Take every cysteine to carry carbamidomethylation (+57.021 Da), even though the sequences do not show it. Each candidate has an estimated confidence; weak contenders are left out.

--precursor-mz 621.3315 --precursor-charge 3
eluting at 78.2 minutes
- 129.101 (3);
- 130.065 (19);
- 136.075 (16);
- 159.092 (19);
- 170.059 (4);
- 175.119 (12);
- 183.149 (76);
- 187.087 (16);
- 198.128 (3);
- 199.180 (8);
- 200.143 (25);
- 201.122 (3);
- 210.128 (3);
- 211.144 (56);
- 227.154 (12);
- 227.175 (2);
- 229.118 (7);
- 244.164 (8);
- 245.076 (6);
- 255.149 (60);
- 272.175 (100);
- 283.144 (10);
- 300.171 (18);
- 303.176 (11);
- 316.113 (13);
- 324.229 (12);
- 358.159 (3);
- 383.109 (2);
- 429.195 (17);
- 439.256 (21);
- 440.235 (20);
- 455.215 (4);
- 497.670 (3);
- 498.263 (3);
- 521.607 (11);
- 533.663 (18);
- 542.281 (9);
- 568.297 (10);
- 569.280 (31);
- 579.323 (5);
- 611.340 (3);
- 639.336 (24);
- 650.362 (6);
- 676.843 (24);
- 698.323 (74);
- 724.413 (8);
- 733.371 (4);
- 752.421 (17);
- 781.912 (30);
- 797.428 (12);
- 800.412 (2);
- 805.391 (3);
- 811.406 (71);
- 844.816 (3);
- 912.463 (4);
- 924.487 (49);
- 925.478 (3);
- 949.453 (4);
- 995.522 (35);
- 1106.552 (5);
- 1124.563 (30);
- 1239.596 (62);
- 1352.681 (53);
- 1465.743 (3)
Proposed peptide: WLPIIDEALIEEHQR
Estimated confidence: 99%
Modified residues: none
Formula: C85H132N22O25
Calculated monoisotopic mass: 1860.9734 Da
Matched intensity: 76%
Bonds covered: 12 of 14
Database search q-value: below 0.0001
Source protein: RRM domain-containing protein (SMACR_05729, A0A8S8ZG48)
Position in protein: 55-69
Precursor neutral mass: 1860.973 Da
Order not shown by the fragments: W1-L2, P3-I4
Peaks accounted for: 159.092 (imm. W), 175.119 (y1), 183.149 (int. LP-CO), 199.180 (int. II-CO), 201.122 (int. ID-CO), 211.144 (int. LP), 227.175 (int. II), 229.118 (int. ID), 245.076 (int. DE), 272.175 (a2), 300.171 (b2), 303.176 (y2), 316.113 (int. DEA), 324.229 (int. LPI), 358.159 (int. IDE), 429.195 (int. IDEA), 439.256 (int. PIID), 440.235 (y3), 498.263 (y8++), 521.607 (y13+++), 568.297 (int. PIIDE), 569.280 (y4), 639.336 (int. PIIDEA), 676.843 (y11++), 698.323 (y5), 781.912 (y13++), 811.406 (y6), 924.487 (y7), 995.522 (y8), 1106.552 (y9-H2O), 1124.563 (y9), 1239.596 (y10), 1352.681 (y11)

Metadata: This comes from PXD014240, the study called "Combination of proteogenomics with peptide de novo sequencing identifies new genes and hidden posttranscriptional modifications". Organism: Sordaria macrospora. Proteins were cut into peptides with trypsin.